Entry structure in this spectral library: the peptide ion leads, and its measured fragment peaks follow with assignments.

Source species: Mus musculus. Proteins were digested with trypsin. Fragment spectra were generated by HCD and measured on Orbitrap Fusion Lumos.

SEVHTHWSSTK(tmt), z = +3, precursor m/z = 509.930
136.08 | 10
142.63 | 6
159.09 | 95 imm(W)
171.08 | 8
173.53 | 8
176.39 | 8
178.20 | 49
178.21 | 69
189.09 | 22 a2
205.41 | 7
211.59 | 8
217.08 | 42 b2
230.17 | 29 cleaved tag
232.14 | 8
237.13 | 14 internal-VH
239.11 | 29 internal-HT
247.65 | 9
272.60 | 10
273.56 | 6
274.12 | 10 internal-WS
287.66 | 7
302.13 | 9
310.05 | 8
314.14 | 9
316.23 | 8
338.18 | 9 internal-VHT
358.87 | 8
371.44 | 9
376.28 | 52 y1
396.66 | 9
433.30 | 12
453.21 | 17 b4
459.80 | 8
461.25 | 11
463.31 | 21
475.46 | 8
477.32 | 41 y2
480.75 | 8
487.77 | 13 y6^2
541.56 | 9
564.36 | 56 y3
645.20 | 8
651.39 | 100 y4
667.32 | 9
691.32 | 17 b6
694.15 | 9
781.87 | 10
837.47 | 38 y5
1278.52 | 10
ID confidence: 0.99

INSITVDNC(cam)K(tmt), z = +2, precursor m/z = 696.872
120.08 | 1
141.10 | 1
155.12 | 4
157.06 | 2
173.13 | 20 internal-SI-CO
173.15 | 1
174.09 | 4 internal-NS-CO
178.20 | 7
183.11 | 9 internal-SI-H2O
184.07 | 6 internal-NS-H2O
185.06 | 1
187.14 | 2 internal-IT-CO
197.13 | 2 internal-IT-H2O
200.14 | 3 a2
201.12 | 8 internal-SI
202.08 | 13 internal-NS
211.11 | 9 b2-NH3
215.14 | 4 internal-IT
228.13 | 36 b2
230.08 | 1 internal-DN
230.17 | 28 cleaved tag
234.12 | 1
248.18 | 1
252.13 | 1
262.12 | 1
266.15 | 1
269.16 | 4
270.14 | 6
279.15 | 2
280.13 | 8
284.16 | 9 internal-SIT-H2O
287.17 | 3 a3
296.20 | 2
297.16 | 50 b3-H2O
298.14 | 7 b3-NH3
302.17 | 6 internal-SIT
313.24 | 2
315.17 | 34 b3
316.15 | 2 internal-TVD
330.27 | 2
353.18 | 1
355.23 | 2
365.22 | 7
369.21 | 2
371.19 | 1
376.28 | 29 y1
380.19 | 3
381.18 | 6
382.24 | 4
383.23 | 9
384.19 | 1
392.23 | 2
398.20 | 9
399.19 | 2
400.26 | 2
410.24 | 3 b4-H2O
416.21 | 3 internal-NSIT
452.25 | 1
466.24 | 1
466.27 | 2
479.26 | 2
493.28 | 2
494.26 | 2
497.27 | 2
511.29 | 2 b5-H2O
519.28 | 1 y2-NH3
529.30 | 1 b5
536.31 | 32 y2
559.34 | 1
616.30 | 2
633.32 | 6 y3-NH3
650.35 | 67 y3
651.33 | 1
661.32 | 1
678.32 | 2
730.34 | 1
731.32 | 1
736.33 | 1
747.37 | 3 y4-H2O
748.35 | 10 y4-NH3
764.37 | 1
765.38 | 97 y4
775.36 | 2
776.34 | 3
846.43 | 1 y5-H2O
847.42 | 3 y5-NH3
864.44 | 51 y5
875.41 | 3
921.47 | 5
947.48 | 5 y6-H2O
948.47 | 7 y6-NH3
965.49 | 100 y6
975.48 | 1
1061.55 | 1 y7-NH3
1078.58 | 12 y7
1147.60 | 2 y8-H2O
1148.58 | 2 y8-NH3
1165.61 | 14 y8
1279.65 | 2 y9
1290.62 | 3
ID confidence: 0.99

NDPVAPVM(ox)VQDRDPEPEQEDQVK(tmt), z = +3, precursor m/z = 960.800
169.13 | 41
178.20 | 24
178.21 | 3
184.07 | 6
185.06 | 3
185.09 | 3
197.13 | 33
199.11 | 4
202.08 | 6 a2
227.10 | 4
230.08 | 13 b2
230.17 | 13 cleaved tag
240.10 | 2
268.09 | 3
268.17 | 18 internal-PVA
280.17 | 3
284.12 | 4
309.12 | 4 b3-H2O
310.10 | 9 b3-NH3
312.16 | 4 internal-DPV
327.13 | 30 b3
344.16 | 6 internal-PVM(ox)
353.15 | 3
355.16 | 5 internal-PEQ
376.28 | 36 y1
381.18 | 3
383.19 | 2 internal-DPVA
398.20 | 6 a4
409.17 | 5 b4-NH3
426.20 | 7 b4
442.19 | 2
443.23 | 3 internal-PVM(ox)V
452.21 | 3
475.34 | 13 y2
497.24 | 9 b5
586.38 | 11 y3-NH3
599.23 | 3 internal-PEQED
601.32 | 4 y8^2
603.40 | 33 y3
718.43 | 14 y4
847.47 | 12 y5
849.93 | 12 y12^2
850.43 | 20 y12^2 13C
893.45 | 20
897.12 | 3
907.94 | 5
915.49 | 4
923.42 | 3
934.95 | 3
957.44 | 7
958.51 | 3 y6-NH3
964.48 | 6
971.47 | 3 y14^2
971.97 | 7 y14^2 13C
972.82 | 8
975.53 | 10 y6
986.16 | 2
991.50 | 4
991.83 | 15
1012.50 | 3 y15-NH3^2
1021.01 | 6 y15^2
1024.85 | 7
1054.51 | 3
1062.52 | 8 y16-CH4SO^2
1063.03 | 15 y16-CH4SO^2 13C
1091.55 | 4
1094.52 | 5 y16^2
1096.45 | 3
1104.57 | 5 y7
1112.06 | 4
1112.56 | 10
1119.54 | 12
1144.56 | 5
1151.58 | 3
1152.08 | 10
1160.59 | 37 y18-CH4SO^2
1161.08 | 100
1183.54 | 6
1184.08 | 5
1187.60 | 4
1190.58 | 6
1192.58 | 7 y18^2
1193.08 | 27
1196.10 | 9
1196.60 | 37
1201.62 | 30 y8
1228.60 | 10
1246.14 | 6
1254.57 | 3
1294.66 | 10
1326.67 | 3
1345.64 | 2
1386.69 | 3
1390.68 | 2
1408.68 | 3
1427.72 | 24 y10
1542.74 | 5 y11
1717.76 | 5
1718.77 | 9
1789.81 | 4
ID confidence: 0.99

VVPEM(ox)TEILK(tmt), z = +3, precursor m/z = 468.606
167.08 | 2
171.15 | 48 a2
178.20 | 4
185.09 | 2
195.08 | 2
196.06 | 1
197.13 | 1 internal-VP
199.11 | 14 internal-PE-CO
199.14 | 11 b2
199.18 | 2
213.09 | 3 internal-TE-H2O
221.10 | 1 internal-M(ox)T-CO
227.10 | 24 internal-PE
230.17 | 14 cleaved tag
231.08 | 4 internal-M(ox)T-H2O
231.10 | 3 internal-TE
245.18 | 1 y2^2
248.18 | 1
249.09 | 6 internal-M(ox)T
259.07 | 4 internal-EM(ox)-H2O
277.09 | 3 internal-EM(ox)
278.11 | 1
282.15 | 1
293.61 | 2
296.12 | 3
310.14 | 6
314.13 | 2
316.10 | 1
326.17 | 1 internal-VPE
328.15 | 3
331.25 | 2
334.11 | 1
342.11 | 3
344.18 | 1 internal-TEI
356.13 | 2 internal-PEM(ox)-H2O
359.25 | 2 y1-NH3
360.12 | 6 internal-EM(ox)T-H2O
374.14 | 28 internal-PEM(ox)
375.27 | 2
376.28 | 97 y1
378.13 | 5 internal-EM(ox)T
386.26 | 1
388.12 | 1
393.18 | 2
406.13 | 2
407.16 | 1
411.19 | 2
430.16 | 2
431.16 | 2
447.19 | 1
457.18 | 14
471.15 | 2
473.21 | 1 internal-VPEM(ox)
473.33 | 2
475.19 | 10 internal-PEM(ox)T
488.36 | 1
489.17 | 2
489.36 | 100 y2
492.21 | 1
494.22 | 1
496.20 | 1
499.34 | 1
504.21 | 1
512.24 | 2
517.16 | 1
522.22 | 4
532.21 | 2
540.23 | 4
553.33 | 1
558.22 | 3
560.20 | 4
568.21 | 3
576.23 | 6
586.22 | 11
602.44 | 39 y3
604.23 | 18 internal-PEM(ox)TE
625.32 | 1
635.30 | 1
653.31 | 1
671.31 | 1
685.29 | 1
689.32 | 2
699.30 | 1
703.30 | 2
713.48 | 5 y4-H2O
717.31 | 3 internal-PEM(ox)TEI
731.49 | 12 y4
814.52 | 2 y5-H2O
832.53 | 14 y5
842.52 | 1
897.56 | 2
915.57 | 9 y6-CH4SO
979.57 | 1 y6
1026.60 | 1
1044.61 | 3 y7-CH4SO
ID confidence: 0.95

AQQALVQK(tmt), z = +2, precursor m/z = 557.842
146.09 | 1
154.10 | 2
155.08 | 4
157.13 | 2 internal-AL-CO
166.05 | 7
172.11 | 8 a2
175.12 | 3
178.20 | 3
178.20 | 9
182.09 | 5 b2-H2O
183.08 | 18 b2-NH3
185.13 | 4 internal-AL
185.16 | 4 internal-LV-CO
200.10 | 49 b2
200.11 | 2
213.16 | 2 internal-LV
217.13 | 4
230.17 | 23 cleaved tag
239.11 | 3
240.10 | 5
243.67 | 1
244.16 | 2
249.10 | 1
257.12 | 6 internal-QQ
267.11 | 2
268.17 | 2
271.14 | 2
283.14 | 3
284.20 | 2 internal-ALV
285.12 | 4
293.12 | 2
294.11 | 2
295.18 | 3
296.16 | 6
310.15 | 3 b3-H2O
311.14 | 22 b3-NH3
313.19 | 13 internal-QAL
313.24 | 1
328.16 | 29 b3
330.27 | 2
331.25 | 2
337.15 | 1
338.15 | 2
344.21 | 3
354.18 | 2
356.16 | 6
364.16 | 3
367.20 | 1
367.23 | 2
371.20 | 2 a4
376.28 | 54 y1
379.20 | 2
381.19 | 3 b4-H2O
382.17 | 7 b4-NH3
382.21 | 1
384.22 | 3
394.25 | 2
395.23 | 1
396.22 | 5
399.20 | 16 b4
403.23 | 3
412.26 | 2 internal-QALV
423.23 | 2
424.22 | 5
441.25 | 1 internal-QQAL
449.29 | 9
457.30 | 2
467.26 | 3
470.26 | 2
484.29 | 1 a5
486.32 | 8 y2-H2O
487.31 | 21 y2-NH3
494.27 | 2 b5-H2O
495.25 | 2 b5-NH3
503.33 | 1
504.33 | 100 y2
512.28 | 3 b5
513.32 | 3
522.30 | 2
568.37 | 3
572.32 | 7
586.38 | 2 y3-NH3
603.40 | 95 y3
642.35 | 4
642.69 | 4
643.02 | 2
673.37 | 2
699.46 | 2 y4-NH3
701.37 | 7
716.44 | 1
716.49 | 61 y4
716.54 | 1
761.34 | 2
763.35 | 2
787.52 | 45 y5
832.38 | 2
833.38 | 3
897.57 | 2
898.56 | 10 y6-NH3
915.58 | 19 y6
ID confidence: 0.99